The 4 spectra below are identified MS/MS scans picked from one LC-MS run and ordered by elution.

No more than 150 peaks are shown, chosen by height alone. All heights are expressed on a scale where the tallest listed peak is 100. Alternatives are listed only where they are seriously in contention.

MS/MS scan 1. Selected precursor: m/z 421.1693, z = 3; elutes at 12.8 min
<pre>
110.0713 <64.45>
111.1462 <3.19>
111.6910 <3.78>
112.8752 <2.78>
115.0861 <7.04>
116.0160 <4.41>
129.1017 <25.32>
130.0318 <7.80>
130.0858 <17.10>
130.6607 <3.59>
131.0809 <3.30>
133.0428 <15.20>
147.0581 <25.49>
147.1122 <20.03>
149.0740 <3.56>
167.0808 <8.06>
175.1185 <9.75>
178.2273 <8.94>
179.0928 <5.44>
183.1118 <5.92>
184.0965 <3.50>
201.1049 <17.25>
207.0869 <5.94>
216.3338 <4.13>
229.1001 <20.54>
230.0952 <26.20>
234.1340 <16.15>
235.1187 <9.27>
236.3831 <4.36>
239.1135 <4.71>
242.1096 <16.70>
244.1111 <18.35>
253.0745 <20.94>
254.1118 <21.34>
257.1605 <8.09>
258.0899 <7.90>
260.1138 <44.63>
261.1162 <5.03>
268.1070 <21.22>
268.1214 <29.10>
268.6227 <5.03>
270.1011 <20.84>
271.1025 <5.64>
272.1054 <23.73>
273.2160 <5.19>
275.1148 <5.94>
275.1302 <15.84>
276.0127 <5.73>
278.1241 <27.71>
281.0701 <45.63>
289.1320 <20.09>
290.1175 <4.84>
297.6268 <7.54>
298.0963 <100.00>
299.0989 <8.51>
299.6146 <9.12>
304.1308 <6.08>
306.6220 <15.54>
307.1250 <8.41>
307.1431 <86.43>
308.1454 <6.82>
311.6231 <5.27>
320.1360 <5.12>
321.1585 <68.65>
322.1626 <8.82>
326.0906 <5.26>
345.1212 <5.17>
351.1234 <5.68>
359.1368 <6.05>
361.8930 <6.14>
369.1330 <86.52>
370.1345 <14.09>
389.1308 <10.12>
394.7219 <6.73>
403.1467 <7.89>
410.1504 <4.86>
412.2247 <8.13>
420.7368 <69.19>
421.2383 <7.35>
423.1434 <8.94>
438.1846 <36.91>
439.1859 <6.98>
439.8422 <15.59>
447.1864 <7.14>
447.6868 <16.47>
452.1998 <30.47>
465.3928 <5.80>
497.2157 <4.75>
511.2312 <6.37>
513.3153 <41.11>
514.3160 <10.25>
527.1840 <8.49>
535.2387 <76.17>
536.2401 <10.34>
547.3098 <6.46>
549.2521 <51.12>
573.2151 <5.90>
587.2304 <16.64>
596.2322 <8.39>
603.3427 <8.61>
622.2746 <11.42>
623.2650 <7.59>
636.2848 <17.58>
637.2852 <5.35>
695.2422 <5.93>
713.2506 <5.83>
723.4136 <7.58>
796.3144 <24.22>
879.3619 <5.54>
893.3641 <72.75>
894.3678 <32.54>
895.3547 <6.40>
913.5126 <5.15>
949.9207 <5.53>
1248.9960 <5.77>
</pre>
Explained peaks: 147.1122 y1 +K | 321.1585 y2 +C(+71.04) | 452.1998 y3 +M | 549.2521 y4 +P | 275.1302 y4^2 | 636.2848 y5 +S | 796.3144 y6 +C(+57.02) | 893.3641 y7 +P | 447.1864 y7^2 | 369.1330 b3 +AC(+57.02)H | 713.2506 b6 +PC(+57.02)S | 129.1017 y1-H2O | 130.0858 y1-NH3 | 304.1308 y2-NH3 | 438.1846 y7-H2O^2 | 351.1234 b3-H2O | 695.2422 b6-H2O | 345.1212 int(PC(+57.02)S) | 403.1467 int(PMC(+71.04)) | 573.2151 int(PC(+57.02)SPM) | 110.0713 immonium H | 133.0428 immonium C(cam) | 322.1626 y2 isotope | 370.1345 b3 isotope | 637.2852 y5 isotope | 894.3678 y7 isotope
Peptide candidates:
1) AC(+57.02)HPC(+57.02)SPMC(+71.04)K | probable
Modifications: carbamidomethylation on C2, carbamidomethylation on C5 and propionamide on C9; Bonds covered: 7 of 9; Stretches of unproven order: A1-H3

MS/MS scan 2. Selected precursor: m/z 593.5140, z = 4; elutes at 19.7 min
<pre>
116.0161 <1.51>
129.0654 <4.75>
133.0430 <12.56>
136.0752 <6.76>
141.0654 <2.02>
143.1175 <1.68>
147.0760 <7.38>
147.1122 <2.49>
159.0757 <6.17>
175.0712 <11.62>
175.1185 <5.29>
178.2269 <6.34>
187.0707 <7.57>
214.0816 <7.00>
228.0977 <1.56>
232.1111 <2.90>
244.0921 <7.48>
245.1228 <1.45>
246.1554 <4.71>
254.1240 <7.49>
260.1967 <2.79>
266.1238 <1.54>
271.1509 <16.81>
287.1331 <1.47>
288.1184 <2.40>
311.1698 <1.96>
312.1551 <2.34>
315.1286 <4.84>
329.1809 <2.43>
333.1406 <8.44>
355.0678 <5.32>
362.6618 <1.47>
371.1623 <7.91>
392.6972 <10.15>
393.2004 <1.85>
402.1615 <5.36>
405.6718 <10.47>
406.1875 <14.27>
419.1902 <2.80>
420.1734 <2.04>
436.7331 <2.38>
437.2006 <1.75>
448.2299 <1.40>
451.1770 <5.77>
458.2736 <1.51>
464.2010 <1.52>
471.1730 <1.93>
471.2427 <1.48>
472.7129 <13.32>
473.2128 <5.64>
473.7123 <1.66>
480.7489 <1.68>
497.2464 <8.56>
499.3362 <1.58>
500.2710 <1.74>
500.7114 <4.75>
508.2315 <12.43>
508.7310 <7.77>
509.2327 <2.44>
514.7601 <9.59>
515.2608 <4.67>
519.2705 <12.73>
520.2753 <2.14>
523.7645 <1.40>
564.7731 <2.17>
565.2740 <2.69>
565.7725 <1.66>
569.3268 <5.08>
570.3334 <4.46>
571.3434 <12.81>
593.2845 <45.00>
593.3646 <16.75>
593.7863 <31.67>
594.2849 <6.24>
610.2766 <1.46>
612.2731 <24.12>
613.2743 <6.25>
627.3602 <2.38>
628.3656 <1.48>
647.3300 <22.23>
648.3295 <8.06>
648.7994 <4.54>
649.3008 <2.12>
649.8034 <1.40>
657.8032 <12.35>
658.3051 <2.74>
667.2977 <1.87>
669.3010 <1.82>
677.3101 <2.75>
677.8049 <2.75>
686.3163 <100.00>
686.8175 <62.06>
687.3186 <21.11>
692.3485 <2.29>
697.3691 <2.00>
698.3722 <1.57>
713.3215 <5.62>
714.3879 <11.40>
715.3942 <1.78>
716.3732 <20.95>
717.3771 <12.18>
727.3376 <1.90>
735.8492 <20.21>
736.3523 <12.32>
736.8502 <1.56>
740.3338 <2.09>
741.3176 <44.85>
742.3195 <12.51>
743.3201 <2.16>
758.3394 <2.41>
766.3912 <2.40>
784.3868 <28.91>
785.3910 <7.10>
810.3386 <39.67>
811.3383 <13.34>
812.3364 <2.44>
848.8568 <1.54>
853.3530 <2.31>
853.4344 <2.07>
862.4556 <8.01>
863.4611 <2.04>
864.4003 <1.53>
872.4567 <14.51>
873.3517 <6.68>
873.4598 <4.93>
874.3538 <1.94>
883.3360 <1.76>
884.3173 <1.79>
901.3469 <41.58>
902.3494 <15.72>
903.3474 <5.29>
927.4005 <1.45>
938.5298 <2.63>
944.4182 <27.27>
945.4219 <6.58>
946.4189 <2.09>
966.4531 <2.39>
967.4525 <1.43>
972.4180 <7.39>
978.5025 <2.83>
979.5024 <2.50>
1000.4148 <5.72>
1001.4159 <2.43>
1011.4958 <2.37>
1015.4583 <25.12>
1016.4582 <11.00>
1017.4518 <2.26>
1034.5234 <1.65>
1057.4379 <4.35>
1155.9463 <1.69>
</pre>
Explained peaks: 175.1185 y1 +R | 246.1554 y2 +A | 406.1875 y3 +C(+57.02) | 519.2705 y4 +L | 647.3300 y5 +Q | 784.3868 y6 +H | 392.6972 y6^2 | 944.4182 y7 +C(+57.02) | 472.7129 y7^2 | 1015.4583 y8 +A | 508.2315 y8^2 | 564.7731 y9^2 +L | 657.8032 y11^2 +EG | 686.3163 y12^2 +G | 735.8492 y13^2 +V | 271.1509 b2 +NR | 497.2464 b4 +PE | 612.2731 b5 +D | 741.3176 b6 +E | 371.1623 b6^2 | 901.3469 b7 +C(+57.02) | 451.1770 b7^2 | 1000.4148 b8 +V | 500.7114 b8^2 | 1057.4379 b9 +G | 927.4005 y7-NH3 | 464.2010 y7-NH3^2 | 648.7994 y11-H2O^2 | 677.3101 y12-H2O^2 | 677.8049 y12-NH3^2 | 727.3376 y13-NH3^2 | 254.1240 b2-NH3 | 883.3360 b7-H2O | 884.3173 b7-NH3 | 713.3215 a6 | 873.3517 a7 | 972.4180 a8 | 159.0757 int(GE-CO) | 187.0707 int(GE) | 244.0921 int(GEG) | 266.1238 int(HQ) | 471.1730 int(PEDE) | 133.0430 immonium C(cam) | 393.2004 y6^2 isotope | 473.2128 y7^2 isotope | 473.7123 y7^2 2nd isotope | 508.7310 y8^2 isotope | 509.2327 y8^2 2nd isotope | 520.2753 y4 isotope | 565.2740 y9^2 isotope | 565.7725 y9^2 2nd isotope | 613.2743 b5 isotope | 648.3295 y5 isotope | 649.3008 y11-H2O^2 isotope | 649.8034 y11-H2O^2 2nd isotope | 658.3051 y11^2 isotope | 686.8175 y12^2 isotope | 687.3186 y12^2 2nd isotope | 736.3523 y13^2 isotope | 736.8502 y13^2 2nd isotope | 742.3195 b6 isotope | 743.3201 b6 2nd isotope | 785.3910 y6 isotope | 874.3538 a7 isotope | 902.3494 b7 isotope | 903.3474 b7 2nd isotope | 945.4219 y7 isotope | 946.4189 y7 2nd isotope | 1001.4159 b8 isotope | 1016.4582 y8 isotope
Peptide candidates:
1) NRPEDEC(+57.02)VGEGLAC(+57.02)HQLC(+57.02)AR | confident
Modifications: carbamidomethylation on C7, carbamidomethylation on C14 and carbamidomethylation on C18; Bonds covered: 16 of 19; Stretches of unproven order: N1-R2, P3-E4, E10-G11

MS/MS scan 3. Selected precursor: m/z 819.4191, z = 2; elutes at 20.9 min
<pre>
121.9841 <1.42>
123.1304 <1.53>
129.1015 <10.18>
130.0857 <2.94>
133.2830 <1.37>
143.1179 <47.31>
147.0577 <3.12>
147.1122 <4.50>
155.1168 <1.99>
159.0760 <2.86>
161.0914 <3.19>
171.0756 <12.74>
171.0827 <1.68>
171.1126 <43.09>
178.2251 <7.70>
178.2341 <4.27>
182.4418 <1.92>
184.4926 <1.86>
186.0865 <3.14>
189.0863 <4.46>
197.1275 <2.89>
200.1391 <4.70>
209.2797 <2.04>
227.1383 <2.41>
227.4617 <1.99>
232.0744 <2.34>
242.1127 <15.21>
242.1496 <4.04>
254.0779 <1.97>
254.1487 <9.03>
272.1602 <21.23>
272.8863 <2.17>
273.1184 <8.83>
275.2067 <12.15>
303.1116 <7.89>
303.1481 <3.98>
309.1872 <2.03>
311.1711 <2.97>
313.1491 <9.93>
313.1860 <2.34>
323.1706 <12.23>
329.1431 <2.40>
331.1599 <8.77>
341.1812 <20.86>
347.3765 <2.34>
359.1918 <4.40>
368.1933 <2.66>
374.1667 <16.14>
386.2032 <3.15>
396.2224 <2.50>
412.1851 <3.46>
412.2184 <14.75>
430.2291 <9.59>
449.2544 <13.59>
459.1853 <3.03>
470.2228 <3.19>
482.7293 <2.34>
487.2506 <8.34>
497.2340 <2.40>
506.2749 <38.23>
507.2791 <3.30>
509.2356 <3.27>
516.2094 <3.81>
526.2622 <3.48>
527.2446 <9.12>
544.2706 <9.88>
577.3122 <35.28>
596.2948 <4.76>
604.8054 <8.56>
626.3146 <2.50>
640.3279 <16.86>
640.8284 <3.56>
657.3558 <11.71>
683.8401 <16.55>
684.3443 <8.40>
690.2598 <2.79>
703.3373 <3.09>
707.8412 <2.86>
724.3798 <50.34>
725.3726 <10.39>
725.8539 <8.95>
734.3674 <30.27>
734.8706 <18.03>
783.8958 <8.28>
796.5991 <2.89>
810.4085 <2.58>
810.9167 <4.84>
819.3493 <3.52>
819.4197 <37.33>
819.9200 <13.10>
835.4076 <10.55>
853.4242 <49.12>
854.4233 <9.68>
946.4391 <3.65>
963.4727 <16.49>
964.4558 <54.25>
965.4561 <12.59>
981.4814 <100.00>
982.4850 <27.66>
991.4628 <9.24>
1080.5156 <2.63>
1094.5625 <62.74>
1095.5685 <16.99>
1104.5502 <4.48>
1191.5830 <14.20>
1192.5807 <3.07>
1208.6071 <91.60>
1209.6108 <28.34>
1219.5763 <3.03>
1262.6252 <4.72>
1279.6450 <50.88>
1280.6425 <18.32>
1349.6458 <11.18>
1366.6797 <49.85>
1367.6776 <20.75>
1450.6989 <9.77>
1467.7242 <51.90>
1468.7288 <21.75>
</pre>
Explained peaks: 147.1122 y1 +K | 275.2067 y2 +K | 449.2544 y3 +C(+71.04) | 506.2749 y4 +G | 577.3122 y5 +A | 724.3798 y6 +F | 853.4242 y7 +E | 981.4814 y8 +Q | 1094.5625 y9 +I | 1208.6071 y10 +N | 604.8054 y10^2 | 1279.6450 y11 +A | 640.3279 y11^2 | 1366.6797 y12 +S | 683.8401 y12^2 | 1467.7242 y13 +T | 734.3674 y13^2 | 783.8958 y14^2 +V | 171.1126 b2 +AV | 272.1602 b3 +T | 359.1918 b4 +S | 430.2291 b5 +A | 544.2706 b6 +N | 657.3558 b7 +I | 129.1015 y1-H2O | 130.0857 y1-NH3 | 835.4076 y7-H2O | 963.4727 y8-H2O | 964.4558 y8-NH3 | 482.7293 y8-NH3^2 | 1191.5830 y10-NH3 | 596.2948 y10-NH3^2 | 1262.6252 y11-NH3 | 1349.6458 y12-NH3 | 1450.6989 y13-NH3 | 725.8539 y13-NH3^2 | 254.1487 b3-H2O | 341.1812 b4-H2O | 412.2184 b5-H2O | 526.2622 b6-H2O | 527.2446 b6-NH3 | 143.1179 a2 | 810.4085 parent-H2O^2 | 819.4197 parent^2 | 159.0760 int(SA) | 161.0914 int(TS-CO) | 171.0756 int(TS-H2O) | 186.0865 int(AN) | 189.0863 int(TS) | 232.0744 int(GC(+71.04)) | 242.1496 int(IQ) | 273.1184 int(SAN) | 303.1116 int(AGC(+71.04)) | 303.1481 int(C(+71.04)K) | 374.1667 int(TSAN) | 386.2032 int(SANI) | 507.2791 y4 isotope | 640.8284 y11^2 isotope | 684.3443 y12^2 isotope | 734.8706 y13^2 isotope | 810.9167 parent-H2O^2 isotope | 819.9200 parent^2 isotope | 854.4233 y7 isotope | 965.4561 y8-NH3 isotope | 982.4850 y8 isotope | 1095.5685 y9 isotope | 1192.5807 y10-NH3 isotope | 1209.6108 y10 isotope | 1280.6425 y11 isotope | 1367.6776 y12 isotope | 1468.7288 y13 isotope
Peptide candidates:
1) AVTSANIQEFAGC(+71.04)KK | probable
Modifications: propionamide on C13; Bonds covered: 14 of 14; Stretches of unproven order: none

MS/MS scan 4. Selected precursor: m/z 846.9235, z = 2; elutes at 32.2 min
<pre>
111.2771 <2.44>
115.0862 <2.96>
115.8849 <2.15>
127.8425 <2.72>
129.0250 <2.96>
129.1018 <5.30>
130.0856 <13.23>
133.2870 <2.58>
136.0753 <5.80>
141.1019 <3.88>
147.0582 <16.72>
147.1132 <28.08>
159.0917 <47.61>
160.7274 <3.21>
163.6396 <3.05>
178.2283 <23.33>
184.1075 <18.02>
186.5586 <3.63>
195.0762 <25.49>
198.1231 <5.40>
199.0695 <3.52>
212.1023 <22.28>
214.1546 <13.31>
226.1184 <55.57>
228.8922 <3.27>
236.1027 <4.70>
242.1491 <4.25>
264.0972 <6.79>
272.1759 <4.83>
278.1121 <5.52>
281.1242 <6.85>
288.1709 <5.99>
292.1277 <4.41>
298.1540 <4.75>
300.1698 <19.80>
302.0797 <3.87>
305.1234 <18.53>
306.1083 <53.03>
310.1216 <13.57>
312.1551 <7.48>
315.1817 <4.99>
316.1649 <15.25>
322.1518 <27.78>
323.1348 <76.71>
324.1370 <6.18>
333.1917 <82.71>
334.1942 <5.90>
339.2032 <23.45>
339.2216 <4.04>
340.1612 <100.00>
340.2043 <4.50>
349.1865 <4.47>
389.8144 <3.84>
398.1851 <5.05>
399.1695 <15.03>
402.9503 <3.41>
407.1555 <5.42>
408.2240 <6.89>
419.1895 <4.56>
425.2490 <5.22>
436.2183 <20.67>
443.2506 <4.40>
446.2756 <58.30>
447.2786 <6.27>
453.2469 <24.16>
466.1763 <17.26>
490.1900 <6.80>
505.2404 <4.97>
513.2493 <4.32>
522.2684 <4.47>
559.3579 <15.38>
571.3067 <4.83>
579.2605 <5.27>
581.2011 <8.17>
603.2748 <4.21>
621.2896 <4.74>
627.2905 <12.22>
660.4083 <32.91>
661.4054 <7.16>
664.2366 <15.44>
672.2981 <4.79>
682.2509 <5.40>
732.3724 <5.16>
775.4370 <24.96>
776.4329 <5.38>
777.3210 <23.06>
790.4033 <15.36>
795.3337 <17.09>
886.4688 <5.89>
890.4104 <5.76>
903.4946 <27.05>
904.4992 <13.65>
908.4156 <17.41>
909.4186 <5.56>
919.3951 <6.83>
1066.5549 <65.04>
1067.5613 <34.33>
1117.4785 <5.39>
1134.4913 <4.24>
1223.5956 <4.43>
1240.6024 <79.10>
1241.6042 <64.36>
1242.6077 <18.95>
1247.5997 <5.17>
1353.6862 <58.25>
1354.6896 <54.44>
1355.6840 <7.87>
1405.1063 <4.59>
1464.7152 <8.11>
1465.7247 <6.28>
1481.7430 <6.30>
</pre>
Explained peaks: 147.1132 y1 +K | 333.1917 y2 +W | 446.2756 y3 +L | 559.3579 y4 +I | 660.4083 y5 +T | 775.4370 y6 +D | 903.4946 y7 +Q | 1066.5549 y8 +Y | 1240.6024 y9 +C(+71.04) | 1353.6862 y10 +L | 1481.7430 y11 +Q | 212.1023 b2 +NP | 340.1612 b3 +Q | 453.2469 b4 +L | 627.2905 b5 +C(+71.04) | 1134.4913 b9 | 129.1018 y1-H2O | 130.0856 y1-NH3 | 315.1817 y2-H2O | 316.1649 y2-NH3 | 886.4688 y7-NH3 | 1464.7152 y11-NH3 | 732.3724 y11-H2O^2 | 195.0762 b2-NH3 | 322.1518 b3-H2O | 323.1348 b3-NH3 | 436.2183 b4-NH3 | 184.1075 a2 | 425.2490 a4 | 198.1231 int(PQ-CO) | 214.1546 int(QL-CO) | 226.1184 int(PQ) | 242.1491 int(QL) | 272.1759 int(LW-CO) | 292.1277 int(YQ) | 300.1698 int(LW) | 339.2032 int(PQL) | 407.1555 int(YQD) | 443.2506 int(DTIL) | 466.1763 int(C(+71.04)YQ) | 513.2493 int(PQLC(+71.04)) | 579.2605 int(QLC(+71.04)Y) | 581.2011 int(C(+71.04)YQD) | 136.0753 immonium Y | 159.0917 immonium W | 324.1370 b3-NH3 isotope | 334.1942 y2 isotope | 340.2043 int(PQL) isotope | 447.2786 y3 isotope | 661.4054 y5 isotope | 904.4992 y7 isotope | 1067.5613 y8 isotope | 1241.6042 y9 isotope | 1242.6077 y9 2nd isotope | 1354.6896 y10 isotope | 1355.6840 y10 2nd isotope | 1465.7247 y11-NH3 isotope
Peptide candidates:
1) NPQLC(+71.04)YQDTILWK | probable
Modifications: propionamide on C5; Bonds covered: 11 of 12; Stretches of unproven order: N1-P2

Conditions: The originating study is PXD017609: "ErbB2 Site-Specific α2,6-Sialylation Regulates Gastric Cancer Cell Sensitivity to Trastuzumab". Source organism: Homo sapiens. Sample conditions: material: ErbB2 immunoprecipitate, gel band. For digestion, trypsin was used. Spectra were acquired by HCD fragmentation; the instrument was Orbitrap Fusion.